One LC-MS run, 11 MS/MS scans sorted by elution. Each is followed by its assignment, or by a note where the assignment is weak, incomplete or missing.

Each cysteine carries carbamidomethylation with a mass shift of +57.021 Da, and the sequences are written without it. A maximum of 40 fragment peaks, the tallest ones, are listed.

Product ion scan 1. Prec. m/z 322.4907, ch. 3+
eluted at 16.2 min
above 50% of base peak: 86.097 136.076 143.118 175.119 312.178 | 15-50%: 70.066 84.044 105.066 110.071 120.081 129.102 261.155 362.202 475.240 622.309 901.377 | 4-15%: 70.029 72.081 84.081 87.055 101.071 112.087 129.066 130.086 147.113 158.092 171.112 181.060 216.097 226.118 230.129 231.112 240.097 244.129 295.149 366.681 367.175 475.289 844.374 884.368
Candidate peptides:
1. SQQFYHR | confident, 98%
Assigned peaks: Imm-Q-17 (84.044), Imm-Q (101.071), Imm-H (110.071), Imm-R-17 (112.087), Imm-F (120.081), Imm-Y (136.076), y1-17 (158.092), y1 (175.119), b2 (216.097), y2-17 (295.149), y2 (312.178), y5-17^2 (367.175), y3 (475.240), y4 (622.309)

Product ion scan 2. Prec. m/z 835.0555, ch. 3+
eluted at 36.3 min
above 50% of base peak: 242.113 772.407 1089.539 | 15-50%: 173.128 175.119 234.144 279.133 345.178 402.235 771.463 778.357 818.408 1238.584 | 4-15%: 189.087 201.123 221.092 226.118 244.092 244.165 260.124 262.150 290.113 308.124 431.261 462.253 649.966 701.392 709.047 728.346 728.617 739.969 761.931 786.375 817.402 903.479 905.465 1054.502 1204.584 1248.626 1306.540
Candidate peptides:
1. STAINDNNNNNKNPSSNELVESK | fairly confident, 90%
Assigned peaks: b2 (189.087), y2 (234.144), b3-18 (242.113), b3 (260.124), y3-18 (345.178), y4 (462.253), y10 (1089.539)

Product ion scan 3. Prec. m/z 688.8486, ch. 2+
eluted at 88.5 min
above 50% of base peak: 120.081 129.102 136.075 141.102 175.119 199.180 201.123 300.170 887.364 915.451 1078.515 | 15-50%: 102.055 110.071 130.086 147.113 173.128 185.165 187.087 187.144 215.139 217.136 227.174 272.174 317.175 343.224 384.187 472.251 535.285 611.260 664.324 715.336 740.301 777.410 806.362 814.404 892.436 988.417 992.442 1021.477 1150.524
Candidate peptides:
1. LLEEDLEVSSSR | confident, 99%
Assigned peaks: Imm-E (102.055), y1 (175.119), a2 (199.180), b2 (227.174), y5 (535.285), y6 (664.324), y7 (777.410), y8 (892.436), y9 (1021.477), y10 (1150.524)

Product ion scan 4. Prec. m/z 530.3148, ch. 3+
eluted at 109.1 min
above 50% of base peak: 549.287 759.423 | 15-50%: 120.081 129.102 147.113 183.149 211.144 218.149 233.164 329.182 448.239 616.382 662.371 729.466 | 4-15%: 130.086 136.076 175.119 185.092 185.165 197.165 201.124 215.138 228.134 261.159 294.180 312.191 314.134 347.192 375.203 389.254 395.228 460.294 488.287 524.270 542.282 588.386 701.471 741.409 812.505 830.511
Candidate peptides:
1. KLFIGGLTPLTTEAK | confident, 99%
Assigned peaks: Imm-F (120.081), y1-18 (129.102), y1-17 (130.086), y1 (147.113), PL-28 internal (183.149), y2-17 (201.124), PL internal (211.144), LT internal (215.138), y2 (218.149), IGG internal (228.134), LF-28 internal (233.164), LF internal (261.159), LTP-18 internal (294.180), LTP internal (312.191), y3-18 (329.182), y3 (347.192), FIGG internal (375.203), b3 (389.254), y4 (448.239), PLTTE internal (542.282), y5 (549.287), a6 (588.386), b6 (616.382), y6 (662.371), a7 (701.471), b7 (729.466), y7-18 (741.409), y7 (759.423), b8-18 (812.505), b8 (830.511)

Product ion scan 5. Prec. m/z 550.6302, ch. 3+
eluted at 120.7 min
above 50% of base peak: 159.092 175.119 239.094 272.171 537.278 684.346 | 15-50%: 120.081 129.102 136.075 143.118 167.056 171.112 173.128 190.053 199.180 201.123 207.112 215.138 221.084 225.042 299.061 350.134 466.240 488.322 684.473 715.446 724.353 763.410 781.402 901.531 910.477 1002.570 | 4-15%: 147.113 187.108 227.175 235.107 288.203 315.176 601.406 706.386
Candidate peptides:
1. AVELAANTVGICYIR | fairly confident, 90%
Assigned peaks: Imm-Y (136.075), a2 (143.118), b2 (171.112), y1 (175.119), y2 (288.203), y6 (781.402)

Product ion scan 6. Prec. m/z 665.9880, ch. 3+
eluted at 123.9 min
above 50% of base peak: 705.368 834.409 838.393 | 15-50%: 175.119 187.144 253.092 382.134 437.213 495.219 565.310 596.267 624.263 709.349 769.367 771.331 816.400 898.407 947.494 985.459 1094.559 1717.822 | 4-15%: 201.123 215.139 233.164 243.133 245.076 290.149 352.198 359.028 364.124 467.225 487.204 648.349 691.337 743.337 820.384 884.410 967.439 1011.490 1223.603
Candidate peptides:
1. TLHDELEFIEGM(+15.99)KFDR | confident, 99%
Assigned peaks: y1 (175.119), a2 (187.144), b2 (215.139), EL internal (243.133), DE internal (245.076), HD internal (253.092), y2 (290.149), b3 (352.198), HDE-18 internal (364.124), HDE internal (382.134), y3 (437.213), b4 (467.225), DELE internal (487.204), LHDE internal (495.219), y4 (565.310), b5 (596.267), y5-64 (648.349), b6-18 (691.337), y6-64 (705.368), b6 (709.349), y6 (769.367), b7-18 (820.384), y7-64 (834.409), b7 (838.393), y7 (898.407), y8-64 (947.494), b8 (985.459), y8 (1011.490), y9-64 (1094.559), y10-64 (1223.603), y14-64 (1717.822)

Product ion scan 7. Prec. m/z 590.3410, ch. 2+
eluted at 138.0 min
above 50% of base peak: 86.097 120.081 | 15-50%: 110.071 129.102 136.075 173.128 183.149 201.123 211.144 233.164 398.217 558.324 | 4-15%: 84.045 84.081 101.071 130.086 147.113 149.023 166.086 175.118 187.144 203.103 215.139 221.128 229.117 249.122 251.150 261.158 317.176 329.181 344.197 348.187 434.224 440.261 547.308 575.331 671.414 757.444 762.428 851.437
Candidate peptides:
1. FLTFLPLSNK | confident, 99%
Assigned peaks: Imm-K-17 (84.081), Imm-L/I (86.097), Imm-F (120.081), y1-18 (129.102), y1-17 (130.086), y1 (147.113), LS-28 internal (173.128), LP-28 internal (183.149), LT-28 internal (187.144), LS internal (201.123), LP internal (211.144), LT internal (215.139), TF-28 internal (221.128), a2 (233.164), TF internal (249.122), b2 (261.158), b3-18 (344.197), y3 (348.187), y5 (558.324), y6 (671.414)
Likely co-fragmented peptide: IHFPLATYAPIISAEK (3+), giving b2 (251.150), b3 (398.217), y4 (434.224), y5 (547.308), y7 (757.444)

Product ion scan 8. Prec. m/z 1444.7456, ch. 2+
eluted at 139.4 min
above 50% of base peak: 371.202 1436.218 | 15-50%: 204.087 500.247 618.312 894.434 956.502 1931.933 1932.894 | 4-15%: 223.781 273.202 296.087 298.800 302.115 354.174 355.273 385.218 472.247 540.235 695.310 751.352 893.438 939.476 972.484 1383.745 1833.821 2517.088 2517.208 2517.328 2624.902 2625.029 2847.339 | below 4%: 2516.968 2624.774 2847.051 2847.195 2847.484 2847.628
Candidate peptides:
1. RVDELTIEVNTLTSQNSQLESENLR | tentative, 60%
2. other | tentative, 40%
Assigned peaks: b3-17 (354.174), b3 (371.202), y3-17 (385.218), a4 (472.247), b4 (500.247), y5 (618.312), b8-17 (939.476), b8 (956.502), b12 (1383.745), parent-17^2 (1436.218)

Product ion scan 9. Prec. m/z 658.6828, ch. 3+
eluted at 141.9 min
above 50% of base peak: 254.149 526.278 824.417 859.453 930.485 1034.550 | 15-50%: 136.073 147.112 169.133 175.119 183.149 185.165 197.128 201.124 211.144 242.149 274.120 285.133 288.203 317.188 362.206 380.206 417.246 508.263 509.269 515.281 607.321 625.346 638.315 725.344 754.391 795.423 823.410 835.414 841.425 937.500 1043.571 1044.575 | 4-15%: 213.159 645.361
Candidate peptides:
1. HFIQVESVPLVSEFSQK | confident, 99%
Assigned peaks: y1 (147.112), b2 (285.133), y3 (362.206), b3-18 (380.206), b4-18 (508.263), y4 (509.269), b4 (526.278), b5 (625.346), y5 (638.315), y6 (725.344), b6 (754.391), b7-18 (823.410), y7 (824.417), b7 (841.425), y8 (937.500), y9 (1034.550)

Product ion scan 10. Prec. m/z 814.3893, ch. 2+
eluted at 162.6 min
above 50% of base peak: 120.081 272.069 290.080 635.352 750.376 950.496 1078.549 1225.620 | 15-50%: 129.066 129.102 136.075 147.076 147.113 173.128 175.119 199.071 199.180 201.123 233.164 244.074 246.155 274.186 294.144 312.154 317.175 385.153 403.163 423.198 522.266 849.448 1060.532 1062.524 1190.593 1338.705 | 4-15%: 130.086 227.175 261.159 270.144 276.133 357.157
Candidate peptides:
1. ECLFQTVDLFEAR | confident, 99%
Assigned peaks: Imm-F (120.081), TV-28 internal (173.128), y1 (175.119), TV internal (201.123), LF-28 internal (233.164), y2 (246.155), LF internal (261.159), b2-18 (272.069), FQ internal (276.133), b2 (290.080), b3-18 (385.153), b3 (403.163), y4 (522.266), y5 (635.352), y6 (750.376), y7 (849.448), y8 (950.496), y9-18 (1060.532), y9 (1078.549), y10 (1225.620), y11 (1338.705)

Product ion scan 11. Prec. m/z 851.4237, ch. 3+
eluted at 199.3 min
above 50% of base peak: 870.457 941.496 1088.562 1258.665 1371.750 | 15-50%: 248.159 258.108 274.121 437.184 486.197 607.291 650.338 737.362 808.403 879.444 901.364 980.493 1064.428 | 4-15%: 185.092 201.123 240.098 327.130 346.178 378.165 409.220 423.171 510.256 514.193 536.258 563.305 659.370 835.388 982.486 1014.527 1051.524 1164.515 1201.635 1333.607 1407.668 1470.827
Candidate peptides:
1. QTDWSSVDYVLGLFAPNHLAYR | fairly confident, 90%
Assigned peaks: b3-18 (327.130), VDY internal (378.165), y3 (409.220), b4-17 (514.193), y5 (659.370), y7 (870.457), b8-18 (901.364), y8 (941.496), b9-18 (1064.428), y9 (1088.562), y10 (1201.635), y11 (1258.665), b12-18 (1333.607), y12 (1371.750), y13 (1470.827)
Likely co-fragmented peptide: LCYVALDFEQEMATAASSSSLEK (3+), giving b2 (274.121), b3 (437.184), y5 (563.305), b5 (607.291), y6 (650.338), y7 (737.362), y8 (808.403), y9 (879.444), y10 (980.493), y11 (1051.524)

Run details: Source organism: Schistosoma mansoni. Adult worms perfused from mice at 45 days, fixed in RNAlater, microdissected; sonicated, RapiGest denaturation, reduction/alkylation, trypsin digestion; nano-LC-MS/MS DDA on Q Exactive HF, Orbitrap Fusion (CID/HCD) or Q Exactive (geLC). Sample details: material: male head; time: adult, 45 days after mouse infection; sex: male. Digested with trypsin.